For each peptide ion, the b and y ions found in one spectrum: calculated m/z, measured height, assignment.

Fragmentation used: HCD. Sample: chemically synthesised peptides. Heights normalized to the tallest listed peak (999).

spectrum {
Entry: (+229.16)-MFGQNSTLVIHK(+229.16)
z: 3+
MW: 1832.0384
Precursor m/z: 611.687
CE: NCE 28
m/z	интенсивность	отнесение
257.171	500	y2^2+
313.713	305	y3^2+
361.211	55	b1
363.247	194	y4^2+
376.276	472	y1
419.789	83	y5^2+
470.313	28	y6^2+
508.279	28	b2
513.335	999	y2
626.419	611	y3
693.359	83	b4
725.487	222	y4
729.392	83	b11^2+
807.402	55	b5
894.434	55	b6
995.482	139	b7
1108.566	139	b8
1207.634	139	b9
1320.718	83	b10
}

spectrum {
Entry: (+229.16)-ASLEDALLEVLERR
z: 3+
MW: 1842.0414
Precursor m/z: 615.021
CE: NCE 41
m/z	интенсивность	отнесение
166.114	699	y2^2+
175.119	879	y1
230.635	10	y3^2+
287.177	40	y4^2+
301.207	170	b1
331.220	190	y2
336.711	260	y5^2+
388.239	240	b2
401.233	80	y6^2+
457.775	110	y7^2+
460.263	60	y3
501.323	320	b3
514.317	60	y8^2+
549.835	380	y9^2+
573.347	90	y4
607.349	50	y10^2+
630.366	240	b4
671.870	10	y11^2+
672.415	100	y5
728.412	30	y12^2+
745.393	999	b5
771.928	40	y13^2+
801.458	90	y6
816.430	659	b6
834.972	40	b13^2+
914.542	60	y7
929.514	260	b7
1027.626	10	y8
1042.598	40	b8
1171.641	40	b9
}

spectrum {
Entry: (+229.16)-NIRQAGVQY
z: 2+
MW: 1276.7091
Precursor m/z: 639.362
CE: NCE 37
m/z	интенсивность	отнесение
182.081	422	y1
310.140	222	y2
344.213	555	b1
371.232	200	b4^2+
406.751	111	b5^2+
435.261	799	b6^2+
457.297	466	b2
484.796	555	b7^2+
548.825	999	b8^2+
613.398	311	b3
741.457	67	b4
812.494	133	b5
821.426	178	y7
869.515	644	b6
934.510	266	y8
968.584	710	b7
1096.642	89	b8
}

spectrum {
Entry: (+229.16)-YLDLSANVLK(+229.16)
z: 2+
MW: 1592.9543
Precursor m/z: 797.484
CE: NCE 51
m/z	интенсивность	отнесение
376.276	280	y1
393.234	739	b1
489.360	130	y2
506.318	220	b2
588.428	30	y3
621.345	999	b3
702.471	10	y4
734.429	130	b4
821.461	130	b5
892.498	30	b6
1006.541	40	b7
}

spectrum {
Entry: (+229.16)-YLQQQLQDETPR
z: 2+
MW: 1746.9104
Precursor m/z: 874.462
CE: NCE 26
m/z	интенсивность	отнесение
175.119	60	y1
272.172	220	y2
373.219	350	y3
393.234	509	b1
502.262	999	y4
506.318	340	b2
617.289	120	y5
634.376	270	b3
745.348	110	y6
762.435	190	b4
858.432	130	y7
890.493	230	b5
986.490	120	y8
1003.577	180	b6
1114.549	170	y9
1131.636	100	b7
1242.607	230	y10
1246.663	579	b8
1355.691	280	y11
1375.706	210	b9
1476.753	150	b10
}

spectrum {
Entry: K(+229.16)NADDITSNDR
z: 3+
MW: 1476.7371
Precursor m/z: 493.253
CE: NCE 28
m/z	интенсивность	отнесение
175.119	80	y1
236.658	40	b2^2+
272.176	40	b3^2+
290.146	20	y2
296.638	40	y5^2+
329.690	80	b4^2+
353.180	30	y6^2+
387.203	180	b5^2+
404.189	60	y3
443.745	50	b6^2+
472.308	350	b2
491.221	330	y4
494.269	380	b7^2+
543.345	100	b3
592.269	999	y5
658.372	80	b4
705.353	140	y6
773.399	440	b5
820.380	180	y7
886.483	20	b6
935.406	50	y8
}

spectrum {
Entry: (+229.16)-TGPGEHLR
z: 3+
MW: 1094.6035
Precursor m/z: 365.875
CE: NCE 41
m/z	интенсивность	отнесение
175.119	509	y1
213.135	120	y3^2+
288.203	390	y2
331.218	440	b1
388.239	999	b2
425.262	220	y3
485.292	10	b3
542.314	140	b4
554.305	50	y4
611.326	160	y5
}

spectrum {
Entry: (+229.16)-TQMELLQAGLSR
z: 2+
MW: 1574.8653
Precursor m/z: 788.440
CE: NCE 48
m/z	интенсивность	отнесение
175.119	709	y1
262.151	170	y2
331.218	549	b1
375.235	60	y3
432.257	140	y4
459.276	749	b2
503.294	140	y5
590.317	430	b3
631.352	80	y6
719.360	999	b4
744.436	70	y7
832.444	440	b5
857.520	100	y8
945.528	100	b6
986.563	20	y9
1073.586	30	b7
1117.603	30	y10
1245.662	10	y11
}

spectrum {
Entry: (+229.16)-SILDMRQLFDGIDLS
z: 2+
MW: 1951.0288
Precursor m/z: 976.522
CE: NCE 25
m/z	интенсивность	отнесение
317.202	30	b1
430.286	40	b2
504.266	20	y5
543.370	30	b3
593.844	20	b8^2+
658.397	430	b4
667.379	40	b9^2+
724.892	999	b10^2+
753.403	40	b11^2+
766.362	10	y7
809.945	190	b12^2+
867.458	849	b13^2+
924.000	420	b14^2+
945.539	20	b6
1186.682	20	b8
1294.646	170	y11
1448.777	20	b10
}

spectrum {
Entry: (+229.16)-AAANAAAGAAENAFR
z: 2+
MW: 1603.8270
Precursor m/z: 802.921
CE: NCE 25
m/z	интенсивность	отнесение
175.119	619	y1
301.207	999	b1
372.244	829	b2
393.224	120	y3
443.282	799	b3
507.267	779	y4
557.324	490	b4
628.362	619	b5
636.310	60	y5
699.399	539	b6
707.347	170	y6
770.436	480	b7
778.384	90	y7
835.406	370	y8
906.443	310	y9
969.531	120	b10
977.480	320	y10
1048.517	170	y11
1098.574	230	b11
1162.560	240	y12
1233.597	170	y13
}